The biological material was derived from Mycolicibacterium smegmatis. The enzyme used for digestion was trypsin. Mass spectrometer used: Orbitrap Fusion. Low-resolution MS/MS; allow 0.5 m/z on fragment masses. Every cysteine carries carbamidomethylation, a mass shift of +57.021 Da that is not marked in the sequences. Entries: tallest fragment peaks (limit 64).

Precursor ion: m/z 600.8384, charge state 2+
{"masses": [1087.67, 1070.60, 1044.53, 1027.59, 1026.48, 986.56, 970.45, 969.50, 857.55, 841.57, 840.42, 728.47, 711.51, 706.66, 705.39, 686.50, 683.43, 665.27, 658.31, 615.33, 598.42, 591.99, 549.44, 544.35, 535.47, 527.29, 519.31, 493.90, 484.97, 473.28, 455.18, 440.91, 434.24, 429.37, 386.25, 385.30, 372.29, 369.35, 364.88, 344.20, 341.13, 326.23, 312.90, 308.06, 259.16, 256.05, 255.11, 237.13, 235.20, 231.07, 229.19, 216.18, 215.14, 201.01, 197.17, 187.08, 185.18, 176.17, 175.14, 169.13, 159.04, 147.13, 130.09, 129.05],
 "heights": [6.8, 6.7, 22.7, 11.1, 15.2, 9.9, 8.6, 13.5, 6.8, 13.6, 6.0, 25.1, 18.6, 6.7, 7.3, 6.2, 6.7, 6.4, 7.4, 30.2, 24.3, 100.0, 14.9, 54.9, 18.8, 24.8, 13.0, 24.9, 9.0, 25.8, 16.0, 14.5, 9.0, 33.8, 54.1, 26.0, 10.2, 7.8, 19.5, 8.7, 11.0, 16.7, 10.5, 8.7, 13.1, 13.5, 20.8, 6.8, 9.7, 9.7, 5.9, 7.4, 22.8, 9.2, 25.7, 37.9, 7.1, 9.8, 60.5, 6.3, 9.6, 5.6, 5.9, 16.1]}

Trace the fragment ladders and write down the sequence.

Charge 2+ and m/z 600.8384 put the neutral mass of the precursor at 1199.662 Da.

y series | from C-terminus | start H2O + H+ (19.018):
y1 175.14: +156.12 = R
y 544.35: +369.21 = a stretch that the mass alone does not identify
y 615.33: +70.98 = A
y 728.47: +113.14 = L/I
y 857.55: +129.08 = E
y 986.56: +129.01 = E
y 1087.67: +101.11 = T
From the end of the y ladder to the whole peptide (MH+): 113.00 = L/I

b series, N-terminal end first, starting from the mass of a proton (1.007):
b2 215.14: +214.13 = a gap (could be D + V, or L/I + T, in either order)
b3 344.20: +129.06 = E
b4 473.28: +129.08 = E
b 1026.48: +553.20 = a stretch that the mass alone does not identify
Remainder from the last b ion to MH+ minus water: 156.18 = R

Partial sequence: LTEELA[369.21 Da]R. L is written for L/I.

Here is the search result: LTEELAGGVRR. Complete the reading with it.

The gap of 369.21 is GGVR, calculated 369.212.
Total: 1199.662 Da calculated, 1199.662 Da from the precursor.

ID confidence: 99%
Explained peaks:
  591.99 p-H2O 2+
  175.14 y1
  544.35 y5
  187.08 a2
  429.37 y8 2+
  615.33 y6
  473.28 b4
  197.17 b2-H2O
  728.47 y7
  493.90 y9 2+
  527.29 y5-NH3
  215.14 b2
  364.88 y7 2+
  326.23 b3-H2O
  455.18 b4-H2O
  1026.48 b10
  969.50 y9-NH3
  1027.59 b10 iso1
  986.56 y9
  344.20 b3
  970.45 y9-NH3 iso1
  1087.67 y10
  857.55 y8
  1070.60 y10-NH3
  840.42 y8-NH3